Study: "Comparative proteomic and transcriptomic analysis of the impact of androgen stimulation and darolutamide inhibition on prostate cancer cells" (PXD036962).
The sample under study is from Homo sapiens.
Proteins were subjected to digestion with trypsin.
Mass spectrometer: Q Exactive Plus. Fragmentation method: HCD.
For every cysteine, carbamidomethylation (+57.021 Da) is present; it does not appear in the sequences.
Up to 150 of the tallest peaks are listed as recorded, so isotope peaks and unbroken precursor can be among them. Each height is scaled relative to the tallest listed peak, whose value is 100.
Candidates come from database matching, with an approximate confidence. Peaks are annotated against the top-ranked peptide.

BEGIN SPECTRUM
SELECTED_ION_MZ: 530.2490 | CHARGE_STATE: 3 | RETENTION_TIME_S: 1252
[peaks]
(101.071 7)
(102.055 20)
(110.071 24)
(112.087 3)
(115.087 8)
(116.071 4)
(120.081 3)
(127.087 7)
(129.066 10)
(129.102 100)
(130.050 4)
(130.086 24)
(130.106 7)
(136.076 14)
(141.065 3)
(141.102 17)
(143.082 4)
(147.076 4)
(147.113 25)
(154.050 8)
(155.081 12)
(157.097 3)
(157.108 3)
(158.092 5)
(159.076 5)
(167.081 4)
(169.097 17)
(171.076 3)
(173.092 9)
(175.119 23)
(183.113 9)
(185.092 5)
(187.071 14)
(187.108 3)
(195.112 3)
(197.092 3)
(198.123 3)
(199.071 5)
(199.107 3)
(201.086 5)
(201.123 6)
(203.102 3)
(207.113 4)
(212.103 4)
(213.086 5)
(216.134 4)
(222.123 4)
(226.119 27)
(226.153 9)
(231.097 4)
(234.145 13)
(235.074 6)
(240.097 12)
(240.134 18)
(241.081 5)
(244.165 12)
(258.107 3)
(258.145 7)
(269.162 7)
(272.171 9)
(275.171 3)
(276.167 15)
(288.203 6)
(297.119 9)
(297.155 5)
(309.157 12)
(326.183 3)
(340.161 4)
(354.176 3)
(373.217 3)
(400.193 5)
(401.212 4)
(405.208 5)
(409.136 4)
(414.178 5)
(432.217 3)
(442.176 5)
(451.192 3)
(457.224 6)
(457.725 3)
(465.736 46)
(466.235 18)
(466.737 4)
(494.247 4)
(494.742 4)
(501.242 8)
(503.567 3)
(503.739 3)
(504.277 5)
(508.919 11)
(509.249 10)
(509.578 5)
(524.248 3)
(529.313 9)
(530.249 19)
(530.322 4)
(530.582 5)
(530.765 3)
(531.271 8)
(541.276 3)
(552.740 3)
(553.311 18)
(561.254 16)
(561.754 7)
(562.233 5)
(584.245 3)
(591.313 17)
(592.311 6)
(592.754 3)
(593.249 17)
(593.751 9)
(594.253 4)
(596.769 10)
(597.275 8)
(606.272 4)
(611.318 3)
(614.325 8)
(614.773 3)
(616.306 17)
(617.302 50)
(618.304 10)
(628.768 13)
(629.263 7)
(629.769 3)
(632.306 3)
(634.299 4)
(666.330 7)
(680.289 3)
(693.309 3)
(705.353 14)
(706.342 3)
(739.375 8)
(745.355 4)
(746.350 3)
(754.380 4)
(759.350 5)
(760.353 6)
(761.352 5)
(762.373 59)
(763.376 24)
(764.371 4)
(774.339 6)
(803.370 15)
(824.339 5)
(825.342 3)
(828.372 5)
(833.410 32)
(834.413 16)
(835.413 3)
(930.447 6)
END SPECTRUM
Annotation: 147.113 [y1] | 234.145 [y2] | 634.299 [y6] | 400.193 [b3] | 501.242 [b4] | 614.325 [b5] | 593.249 [b10++] | 628.768 [b11++] | 129.102 [y1-H2O] | 130.086 [y1-NH3] | 216.134 [y2-H2O] | 754.380 [b7-CH4SO] | 584.245 [b10-H2O++] | 508.919 [precursor-CH4SO+++] | 524.248 [precursor-H2O+++] | 530.249 [precursor+++] | 101.071 [imm Q] | 110.071 [imm H] | 112.087 [imm R-NH3] | 130.106 [y1-H2O iso1] | 509.249 [precursor-CH4SO+++ iso1] | 530.582 [precursor+++ iso1] | 593.751 [b10++ iso1] | 594.253 [b10++ iso2]
Suggested sequence: RQDTLM[Oxidation]GHDDAVSK
Reliability: 0.90
Modifications: oxidation on M6 | Elemental formula: C63H105N21O25S | Calculated monoisotopic mass: 1587.7311 Da | Mass error: -3.7 ppm | Share of listed intensity explained: 24% | Bonds covered: 8 of 13 | Protein: Protein FAN (NSMAF, Q92636) | Protein positions: 706-719 | Organism: Homo sapiens | Precursor neutral mass: 1587.725 Da